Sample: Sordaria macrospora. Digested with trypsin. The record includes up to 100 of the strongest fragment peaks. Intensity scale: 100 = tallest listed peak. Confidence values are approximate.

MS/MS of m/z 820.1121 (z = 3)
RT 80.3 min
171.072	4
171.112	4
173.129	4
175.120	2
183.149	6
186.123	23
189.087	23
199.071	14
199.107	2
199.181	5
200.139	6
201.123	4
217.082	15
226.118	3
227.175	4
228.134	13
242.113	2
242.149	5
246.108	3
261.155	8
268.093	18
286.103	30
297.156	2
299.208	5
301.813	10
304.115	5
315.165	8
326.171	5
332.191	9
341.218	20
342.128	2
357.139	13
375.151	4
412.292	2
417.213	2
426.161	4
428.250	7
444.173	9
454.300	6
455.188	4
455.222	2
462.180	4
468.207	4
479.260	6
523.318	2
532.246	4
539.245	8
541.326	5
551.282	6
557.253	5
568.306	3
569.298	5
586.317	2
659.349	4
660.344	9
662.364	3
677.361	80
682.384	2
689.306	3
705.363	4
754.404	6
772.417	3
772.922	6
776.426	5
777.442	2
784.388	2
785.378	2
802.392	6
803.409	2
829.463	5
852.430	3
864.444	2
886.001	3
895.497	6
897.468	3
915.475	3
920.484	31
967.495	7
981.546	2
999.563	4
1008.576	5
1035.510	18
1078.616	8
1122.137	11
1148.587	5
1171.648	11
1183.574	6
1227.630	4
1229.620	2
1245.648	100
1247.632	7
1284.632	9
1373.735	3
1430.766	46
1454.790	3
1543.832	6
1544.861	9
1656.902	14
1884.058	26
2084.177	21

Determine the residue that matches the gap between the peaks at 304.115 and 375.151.
The distance between the peaks is 71.036, which fits the residue mass of alanine (A), 71.037.

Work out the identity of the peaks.
171.112: internal IG, 173.129: internal SI-CO, 186.123: internal GK, 189.087: a2, 199.071: b2-H2O, 199.107: internal PT, 199.181: internal IL-CO, 200.139: internal IN-CO, 201.123: internal SI, 217.082: b2, 227.175: internal IL, 228.134: internal IN, 246.108: internal SAS, 261.155: y2, 286.103: b3-H2O, 299.208: internal IGK, 304.115: b3, 315.165: y3-NH3, 326.171: internal PLD, 332.191: y3, 341.218: internal INI, 357.139: b4-H2O, 375.151: b4, 412.292: internal LIGK, 417.213: internal PTFA, 428.250: internal SINI, 444.173: b5-H2O, 454.300: internal INIL, 462.180: b5, 479.260: y4, 557.253: b6-H2O, 659.349: y6-H2O, 660.344: y6-NH3, 677.361: y6, 689.306: b7, 772.417: y15++, 776.426: y7, 784.388: b8-H2O, 785.378: b8-NH3, 802.392: b8, 897.468: b9-H2O, 915.475: b9, 920.484: y9, 981.546: b20-H2O++, 1035.510: y10, 1148.587: y11, 1227.630: y12-H2O, 1245.648: y12, 1373.735: y13, 1430.766: y14, 1543.832: y15, 1656.902: y16, 1884.058: y18, 2084.177: y20

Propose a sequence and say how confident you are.
DTSASINILIGKPLDGSVPTFANK (confidence 99%)

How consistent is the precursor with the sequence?
Computed m/z 820.1111, giving +1.2 ppm error.

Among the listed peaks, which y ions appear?
y2, y3, y4, y6, y7, y9, y10, y11, y12, y13, y14, y15, y16, y18 and y20.

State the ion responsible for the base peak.
The ion y12 gives the peak at m/z 1245.648; it corresponds to the last 12 residues (PLDGSVPTFANK), charge 1+.